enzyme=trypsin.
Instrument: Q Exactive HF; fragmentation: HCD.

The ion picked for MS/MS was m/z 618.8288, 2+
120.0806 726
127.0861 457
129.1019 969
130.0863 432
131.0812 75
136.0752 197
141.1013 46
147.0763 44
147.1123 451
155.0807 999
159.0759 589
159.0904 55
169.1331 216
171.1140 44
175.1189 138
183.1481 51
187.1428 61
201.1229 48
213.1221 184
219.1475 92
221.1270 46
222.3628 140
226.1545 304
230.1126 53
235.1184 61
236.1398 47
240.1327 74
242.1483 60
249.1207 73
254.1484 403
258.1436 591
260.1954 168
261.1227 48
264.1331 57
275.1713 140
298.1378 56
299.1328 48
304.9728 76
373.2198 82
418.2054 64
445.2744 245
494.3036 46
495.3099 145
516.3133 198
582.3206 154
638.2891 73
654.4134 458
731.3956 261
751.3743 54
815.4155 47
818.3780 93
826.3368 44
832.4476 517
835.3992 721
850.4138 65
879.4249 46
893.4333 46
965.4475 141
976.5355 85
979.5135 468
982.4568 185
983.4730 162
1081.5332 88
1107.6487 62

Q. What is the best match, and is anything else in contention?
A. TGVFTNTAGLQK (prob. 99%)

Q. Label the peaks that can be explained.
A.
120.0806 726 imm(F)
127.0861 457 ?
129.1019 969 y(1)-H2O+
130.0863 432 y(1)-NH3+
131.0812 75 a(2)+
136.0752 197 ?
141.1013 46 ?
147.0763 44 ?
147.1123 451 y(1)+
155.0807 999 ?
159.0759 589 b(2)+
159.0904 55 ?
169.1331 216 ?
171.1140 44 ?
175.1189 138 ?
183.1481 51 ?
187.1428 61 ?
201.1229 48 ?
213.1221 184 ?
219.1475 92 ?
221.1270 46 ?
222.3628 140 ?
226.1545 304 ?
230.1126 53 TAG internal
235.1184 61 ?
236.1398 47 ?
240.1327 74 b(3)-H2O+
242.1483 60 AGL internal
249.1207 73 ?
254.1484 403 ?
258.1436 591 b(3)+
260.1954 168 ?
261.1227 48 ?
264.1331 57 ?
275.1713 140 y(2)+
298.1378 56 ?
299.1328 48 ?
304.9728 76 ?
373.2198 82 ?
418.2054 64 ?
445.2744 245 y(4)+
494.3036 46 ?
495.3099 145 ?
516.3133 198 y(5)+
582.3206 154 ?
638.2891 73 ?
654.4134 458 ?
731.3956 261 y(7)+
751.3743 54 ?
815.4155 47 y(8)-NH3+
818.3780 93 ?
826.3368 44 ?
832.4476 517 y(8)+
835.3992 721 ?
850.4138 65 ?
879.4249 46 ?
893.4333 46 ?
965.4475 141 ?
976.5355 85 ?
979.5135 468 y(9)+
982.4568 185 ?
983.4730 162 ?
1081.5332 88 ?
1107.6487 62 ?